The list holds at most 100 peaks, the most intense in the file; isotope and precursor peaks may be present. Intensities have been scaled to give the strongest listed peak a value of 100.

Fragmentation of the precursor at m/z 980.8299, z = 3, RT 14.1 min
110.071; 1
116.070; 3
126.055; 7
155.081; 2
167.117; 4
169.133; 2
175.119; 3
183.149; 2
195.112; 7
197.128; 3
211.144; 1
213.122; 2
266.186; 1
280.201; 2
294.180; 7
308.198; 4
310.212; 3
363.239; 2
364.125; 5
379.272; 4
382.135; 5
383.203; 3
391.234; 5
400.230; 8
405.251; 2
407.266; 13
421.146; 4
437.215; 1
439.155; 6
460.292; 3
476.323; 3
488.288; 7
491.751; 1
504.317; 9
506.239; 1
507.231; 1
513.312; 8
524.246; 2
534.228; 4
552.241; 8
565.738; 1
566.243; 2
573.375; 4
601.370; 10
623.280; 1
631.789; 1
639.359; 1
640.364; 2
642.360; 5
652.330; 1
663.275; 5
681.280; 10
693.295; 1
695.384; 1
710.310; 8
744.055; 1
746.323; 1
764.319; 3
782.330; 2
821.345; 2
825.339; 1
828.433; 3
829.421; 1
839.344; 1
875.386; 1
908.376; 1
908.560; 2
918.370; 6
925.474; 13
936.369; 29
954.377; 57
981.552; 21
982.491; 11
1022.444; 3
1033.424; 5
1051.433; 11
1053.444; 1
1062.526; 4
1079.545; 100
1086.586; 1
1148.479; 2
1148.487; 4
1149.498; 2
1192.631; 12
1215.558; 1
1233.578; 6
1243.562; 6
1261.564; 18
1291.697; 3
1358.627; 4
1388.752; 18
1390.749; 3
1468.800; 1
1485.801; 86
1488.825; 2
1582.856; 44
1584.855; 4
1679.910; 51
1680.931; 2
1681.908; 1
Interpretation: EDHGLETGDPPLPPPPVLPGPGEELPGAR
Chance of being right: 99%
Modified residues: none | Calculated monoisotopic mass: 2939.4665 Da | Bonds covered: 22 of 28 | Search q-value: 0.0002 | Order taken from the database: E1-H3, P21-E23, P26-A28
Labelled peaks: 1079.545 [y11]; 1485.801 [y15]; 954.377 [b9]; 1679.910 [y17]; 1582.856 [y16]; 936.369 [b9-H2O]; 1261.564 [b12]; 1388.752 [y14]; 407.266 [int PPVL]; 925.474 [y9]; 1192.631 [y12]; 1051.433 [b10]; 982.491 [y10]; 601.370 [int PPPPVL]; 681.280 [b6]; 504.317 [int PPPVL]; 552.241 [b5]; 513.312 [y5]; 400.230 [y4]; 195.112 [int PP]; 294.180 [int PPV]; 488.288 [int PPPPV]; 1233.578 [a12]; 439.155 [b4]; 1243.562 [b12-H2O]; 663.275 [b6-H2O]; 391.234 [int PPPV]; 1033.424 [b10-H2O]; 382.135 [b3]; 642.360 [y6]; 364.125 [b3-H2O]; 421.146 [b4-H2O]; 1358.627 [b13]; 1148.487 [b11]; 308.198 [int PPL]; 167.117 [int PP-CO]; 1062.526 [y11-NH3]; 534.228 [b5-H2O]; 764.319 [b7-H2O]; 175.119 [y1]; 197.128 [int PV]; 1291.697 [y13]; 383.203 [y4-NH3]; 310.212 [int PVL]; 524.246 [a5]; 155.081 [int PG]; 782.330 [b7]; 1149.498 [b11 M+1]; 405.251 [int PPLP]; 821.345 [b8-H2O]; 169.133 [int PV-CO]; 183.149 [int PL-CO]; 110.071 [Imm-H]; 211.144 [int PL]; 437.215 [int HGLE]; 839.344 [b8]; 565.738 [b11-H2O++]; 491.751 [y10++]

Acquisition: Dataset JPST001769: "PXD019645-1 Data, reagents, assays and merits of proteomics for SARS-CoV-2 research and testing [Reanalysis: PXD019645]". Enzymatic digestion was performed using trypsin. Instrument for these spectra: Orbitrap Fusion Lumos.